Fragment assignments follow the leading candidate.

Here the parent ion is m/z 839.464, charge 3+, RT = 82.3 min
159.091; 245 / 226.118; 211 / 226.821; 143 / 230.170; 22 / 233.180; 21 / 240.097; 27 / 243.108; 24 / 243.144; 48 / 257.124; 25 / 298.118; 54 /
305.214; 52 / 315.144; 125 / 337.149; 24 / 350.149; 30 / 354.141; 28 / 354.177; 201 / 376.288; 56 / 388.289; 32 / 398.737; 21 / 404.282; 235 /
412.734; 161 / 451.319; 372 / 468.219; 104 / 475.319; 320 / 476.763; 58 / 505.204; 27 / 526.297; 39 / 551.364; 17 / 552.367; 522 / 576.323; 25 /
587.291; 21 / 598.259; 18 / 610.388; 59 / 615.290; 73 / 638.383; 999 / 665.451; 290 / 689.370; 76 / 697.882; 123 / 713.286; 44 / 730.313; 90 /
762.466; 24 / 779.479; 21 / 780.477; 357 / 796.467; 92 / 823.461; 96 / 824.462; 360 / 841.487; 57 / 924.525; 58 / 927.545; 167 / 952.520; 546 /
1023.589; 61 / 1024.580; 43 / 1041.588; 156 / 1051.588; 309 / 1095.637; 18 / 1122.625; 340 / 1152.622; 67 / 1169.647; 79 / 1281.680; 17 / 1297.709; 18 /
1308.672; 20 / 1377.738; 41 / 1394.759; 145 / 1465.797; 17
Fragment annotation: 638.383 (b3) | 952.520 (b5) | 552.367 (y2) | 451.319 (y1) | 824.462 (b4) | 780.477 (y4) | 1122.625 (b7) | 475.319 (b2) | 1051.588 (b6) | 665.451 (y3) | 159.091 (immonium W) | 404.282 (b1) | 226.118 (internal PQ) | 354.177 (internal PQQ) | 927.545 (y5) | 1041.588 (y6) | 1394.759 (y9) | 315.144 (internal WQ) | 697.882 (y9 2+) | 468.219 (internal PQQN) | 796.467 (a4) | 730.313 (internal PQQNFD) | 1169.647 (y7) | 689.370 (y9-NH3 2+) | 615.290 (internal PQQNF) | 1152.622 (y7-NH3) | 1023.589 (a6) | 610.388 (a3) | 924.525 (a5) | 376.288 (a1) | 305.214 (whole tag) | 1377.738 (y9-NH3) | 350.149 (internal YW) | 505.204 (internal QNFD) | 576.323 (y7-H2O 2+) | 257.124 (internal QQ) | 243.108 (internal QN) | 762.466 (y4-H2O) | 1297.709 (y8) | 1465.797 (y10)
Hits:
1. [TMTpro]-VAYWQVAPQQNFDLTK[TMTpro] (confidence 99%)
Calculated monoisotopic mass: 2515.3720 Da; Matched intensity: 87%; Cleavages seen: 15 of 15; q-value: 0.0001; Observed mass: 2515.370 Da; Residues the ladder does not order: none

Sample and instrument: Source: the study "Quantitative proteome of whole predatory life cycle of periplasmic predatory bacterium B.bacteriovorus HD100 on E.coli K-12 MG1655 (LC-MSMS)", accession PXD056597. The sample was obtained from Bdellovibrio bacteriovorus HD100. Conditions of this sample: strain: HD100 and K-12 MG1655; material: cell pellet; genotype: wild type; medium: Ca/HEPES buffer. Cleaved with trypsin. Acquisition instrument: Orbitrap Fusion Lumos.